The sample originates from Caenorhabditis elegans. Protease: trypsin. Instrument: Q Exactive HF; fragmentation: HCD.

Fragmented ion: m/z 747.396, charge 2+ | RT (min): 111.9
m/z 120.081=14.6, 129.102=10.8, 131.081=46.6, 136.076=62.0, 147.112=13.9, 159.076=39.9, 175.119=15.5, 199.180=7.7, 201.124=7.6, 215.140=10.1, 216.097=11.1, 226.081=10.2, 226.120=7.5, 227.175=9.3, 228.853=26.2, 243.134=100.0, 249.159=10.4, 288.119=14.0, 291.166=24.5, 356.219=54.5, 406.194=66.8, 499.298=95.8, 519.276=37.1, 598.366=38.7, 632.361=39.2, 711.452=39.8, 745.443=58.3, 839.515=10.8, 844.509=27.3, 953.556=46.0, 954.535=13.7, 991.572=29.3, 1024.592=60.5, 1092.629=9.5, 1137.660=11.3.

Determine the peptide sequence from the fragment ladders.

Precursor neutral mass is 1492.777 Da (m/z 747.396, charge state 2+).

y ions in order from the C-terminus, measured from water plus a proton (19.018):
y1 147.112: +128.094 = K
y3 291.166: +144.054 = maybe G + S; order not shown
y4 406.194: +115.028 = possibly D
y5 519.276: +113.082 = L/I
y6 632.361: +113.085 = L/I
y7 745.443: +113.082 = L/I
y8 844.509: +99.066 = V
y9 991.572: +147.063 = F
y10 1092.629: +101.057 = T
MH+ exceeds the last y ion by 401.16, corresponding to an unread stretch

b ladder, read from the N-terminal end, beginning with a proton (1.007):
b2 159.076: +158.069 = maybe A + S, or G + T; order not shown
b3 288.119: +129.043 = E

b 288.119 plus y 1092.629 differs from the neutral mass plus two protons by 114.04 = N

Putting the steps together: [158.069 Da]ENTFVLLL[115.028 Da][144.054 Da]K. This is not a full sequence. Leu and Ile weigh the same, so both are written L.

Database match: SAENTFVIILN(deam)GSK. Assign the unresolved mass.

158.069 Da is SA, whose residues add up to 158.069.
115.028 Da is N(deam), whose residues add up to 115.027.
144.054 Da is GS, whose residues add up to 144.053.
Total: 1492.777 Da calculated, 1492.777 Da from the precursor.

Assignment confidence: confident
Peaks accounted for: 406.194: y4+ | 745.443: y7+ | 131.081: a2+ | 159.076: b2+ | 632.361: y6+ | 519.276: y5+ | 991.572: y9+ | 844.509: y8+ | 291.166: y3+ | 120.081: immonium F | 288.119: b3+ | 147.112: y1+ | 129.102: y1-H2O+ | 1092.629: y10+